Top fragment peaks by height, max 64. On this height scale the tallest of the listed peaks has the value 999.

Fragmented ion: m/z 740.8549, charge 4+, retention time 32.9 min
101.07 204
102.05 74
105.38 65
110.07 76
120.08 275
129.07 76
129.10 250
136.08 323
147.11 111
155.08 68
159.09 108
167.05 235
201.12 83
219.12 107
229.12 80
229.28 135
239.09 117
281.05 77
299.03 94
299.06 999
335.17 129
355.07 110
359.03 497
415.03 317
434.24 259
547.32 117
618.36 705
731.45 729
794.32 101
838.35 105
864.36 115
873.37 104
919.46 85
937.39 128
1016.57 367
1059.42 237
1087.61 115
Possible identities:
#1 M[+15.9949]VEM[+15.9949]HANDRNEVESAQAGDIIAIVGMK 0.90
PTMs: oxidation on M1 and oxidation on M4; Molecular formula: C121H202N36O44S3; Theoretical neutral mass: 2959.3838 Da; Matched intensity: 51%; Backbone bonds with an ion: 10 of 26; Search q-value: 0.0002; Neutral mass: 2959.390 Da; Order not fixed by the main ion series: M1-E13, S14-A15, G18-I20, G25-M26
Ion assignments: y1 at 147.11, y3 at 335.17, y4 at 434.24, y5 at 547.32, y6 at 618.36, y7 at 731.45, y10 at 1016.57, y11 at 1087.61, b13++ at 794.32, b15++ at 873.37, b16++ at 937.39, y1-H2O at 129.10, b15-H2O++ at 864.36, a2 at 219.12, int. AG at 129.07, int. VE-CO at 201.12, int. VE at 229.12, imm(Q) at 101.07, imm(E) at 102.05, imm(H) at 110.07

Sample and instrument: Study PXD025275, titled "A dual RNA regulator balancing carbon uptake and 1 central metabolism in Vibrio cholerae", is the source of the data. Sample species: Vibrio cholerae O1 biovar El Tor str. N16961. Sample conditions: material: cell lysate immunoprecipitate; genotype: wild type with SPA-tagged vcdP over-expression plasmid; treatment: anti-FLAG pull-down; medium: LB; time: mid-log phase. The proteins were cleaved with trypsin. Fragment spectra were generated by HCD and measured on Q Exactive Plus.